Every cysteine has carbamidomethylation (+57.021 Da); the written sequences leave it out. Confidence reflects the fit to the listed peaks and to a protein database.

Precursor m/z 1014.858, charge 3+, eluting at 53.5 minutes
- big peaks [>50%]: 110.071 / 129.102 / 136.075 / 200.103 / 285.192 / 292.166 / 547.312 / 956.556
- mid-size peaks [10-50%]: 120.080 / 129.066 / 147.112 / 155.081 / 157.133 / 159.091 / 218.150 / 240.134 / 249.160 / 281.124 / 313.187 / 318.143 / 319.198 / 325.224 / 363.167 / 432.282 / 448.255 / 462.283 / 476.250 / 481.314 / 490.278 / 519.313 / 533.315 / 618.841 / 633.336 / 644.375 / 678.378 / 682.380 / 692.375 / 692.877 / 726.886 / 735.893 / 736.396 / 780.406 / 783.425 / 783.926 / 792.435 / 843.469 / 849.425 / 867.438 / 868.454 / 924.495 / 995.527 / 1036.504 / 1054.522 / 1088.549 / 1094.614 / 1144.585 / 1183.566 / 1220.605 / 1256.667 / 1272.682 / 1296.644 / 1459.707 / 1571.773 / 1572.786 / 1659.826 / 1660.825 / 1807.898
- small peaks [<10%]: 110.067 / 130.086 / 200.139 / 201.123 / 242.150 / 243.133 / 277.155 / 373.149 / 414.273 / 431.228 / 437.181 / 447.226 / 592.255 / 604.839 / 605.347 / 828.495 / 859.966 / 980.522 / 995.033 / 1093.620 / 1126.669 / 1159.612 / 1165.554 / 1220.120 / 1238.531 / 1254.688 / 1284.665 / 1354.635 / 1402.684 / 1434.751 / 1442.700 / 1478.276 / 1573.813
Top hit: GAAIYKPAALHE[+14.0157]FSLYLEGEWYSLTAK
Certainty: high
Other possibilities: none found
Modified residues: methylation on E12
Formula: C145H212N32O40
Theoretical neutral mass: 3041.5539 Da
Matched intensity: 77%
Backbone bonds with an ion: 22 of 26
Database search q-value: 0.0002
Observed mass: 3041.552 Da
Peak identities: 147.112 [y1], 218.150 [y2], 319.198 [y3], 432.282 [y4], 519.313 [y5], 682.380 [y6], 868.454 [y7], 1054.522 [y9], 1183.566 [y10], 1296.644 [y11], 1459.707 [y12], 1572.786 [y13], 1659.826 [y14], 1220.120 [y21(2+)], 129.066 [b2], 200.103 [b3], 313.187 [b4], 476.250 [b5], 843.469 [b9], 956.556 [b10], 1093.620 [b11], 547.312 [b11(2+)], 618.841 [b12(2+)], 692.375 [b13(2+)], 735.893 [b14(2+)], 792.435 [b15(2+)], 995.033 [b18(2+)], 129.102 [y1-H2O], 130.086 [y1-NH3], 200.139 [y2-H2O], 201.123 [y2-NH3], 414.273 [y4-H2O], 1036.504 [y9-H2O], 1165.554 [y10-H2O], 1442.700 [y12-NH3], 726.886 [b14-H2O(2+)], 783.425 [b15-H2O(2+)], 783.926 [b15-NH3(2+)], 285.192 [a4], 448.255 [a5], 240.134 [internal-PAA], 243.133 [internal-LE], 249.160 [internal-IY-CO], 277.155 [internal-IY], 281.124 [internal-HE[+14.0157]], 292.166 [internal-YK], 373.149 [internal-GEW], 437.181 [internal-WYS], 490.278 [internal-PAALH], 633.336 [internal-PAALHE[+14.0157]], 110.071 [imm. H], 120.080 [imm. F], 136.075 [imm. Y], 159.091 [imm. W], 692.877 [b13(2+) 13C], 736.396 [b14(2+) 13C], 995.527 [b18(2+) 13C], 1660.825 [y14 13C]

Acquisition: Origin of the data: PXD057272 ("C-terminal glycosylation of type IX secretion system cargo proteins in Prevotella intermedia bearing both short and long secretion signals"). In terms of species, the sample is from Prevotella intermedia ATCC 25611 = DSM 20706. The study characterises C-terminal glycosylation and signal cleavage of type IX secretion system cargo proteins in Prevotella intermedia, which carry short or long C-terminal signal domains. Membrane and outer membrane vesicle fractions were partially deglycosylated, separated by SDS-PAGE into gel segments and analysed by LC-MS/MS; culture fluid proteins below 10 kDa were analysed to locate cleavage sites. Sample details: strain: ATCC 25611; medium: brain-heart infusion and tryptic soy broth with hemin, vitamin K and cysteine; time: 24 h growth. Digest: trypsin. These spectra were measured on Orbitrap Fusion Lumos.